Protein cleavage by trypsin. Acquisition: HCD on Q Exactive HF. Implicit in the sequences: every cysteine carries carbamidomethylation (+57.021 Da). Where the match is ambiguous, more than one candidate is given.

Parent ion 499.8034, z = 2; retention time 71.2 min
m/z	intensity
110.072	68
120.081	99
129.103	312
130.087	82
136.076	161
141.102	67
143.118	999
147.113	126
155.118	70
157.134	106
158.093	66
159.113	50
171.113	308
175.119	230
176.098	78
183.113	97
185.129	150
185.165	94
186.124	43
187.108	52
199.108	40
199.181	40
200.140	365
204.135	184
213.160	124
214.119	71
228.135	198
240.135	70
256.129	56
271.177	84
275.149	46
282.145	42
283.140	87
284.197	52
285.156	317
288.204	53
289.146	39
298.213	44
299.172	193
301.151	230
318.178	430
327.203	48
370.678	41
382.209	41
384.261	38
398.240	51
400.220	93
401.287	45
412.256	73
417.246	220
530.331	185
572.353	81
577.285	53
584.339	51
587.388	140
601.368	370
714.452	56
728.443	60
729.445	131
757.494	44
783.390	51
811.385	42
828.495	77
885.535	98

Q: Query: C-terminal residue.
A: It is lysine (K).

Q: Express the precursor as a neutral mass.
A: Neutral mass = 2 × (m/z − 1.00728) = 997.592 Da.

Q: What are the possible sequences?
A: GINIALVNGK (0.99)

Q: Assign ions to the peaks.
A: {"a2": 143.12, "y3": 318.18, "y6": 601.37, "internal IN-28": 200.14, "b3": 285.16, "y1-18": 129.10, "b2": 171.11, "y3-17": 301.15, "y4": 417.25, "internal IN": 228.14, "internal NIA": 299.17, "y5": 530.33, "y2": 204.14, "internal IA": 185.13, "y1": 147.11, "internal LV": 213.16, "internal IA-28": 157.13, "internal LV-28": 185.17, "y4-17": 400.22, "y1-17": 130.09, "y8": 828.50, "internal INIA": 412.26, "internal VN": 214.12, "y7": 714.45, "y2-17": 187.11, "internal ALV": 284.20, "b4": 398.24, "y6-17": 584.34, "internal LVN": 327.20, "internal IAL": 298.21, "y2-18": 186.12}

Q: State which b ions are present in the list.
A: b2, b3 and b4.

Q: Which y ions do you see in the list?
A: y1, y2, y3, y4, y5, y6, y7 and y8.

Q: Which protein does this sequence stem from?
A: Protein FAM3C (Fam3c, Q91VU0), residues 103 to 112.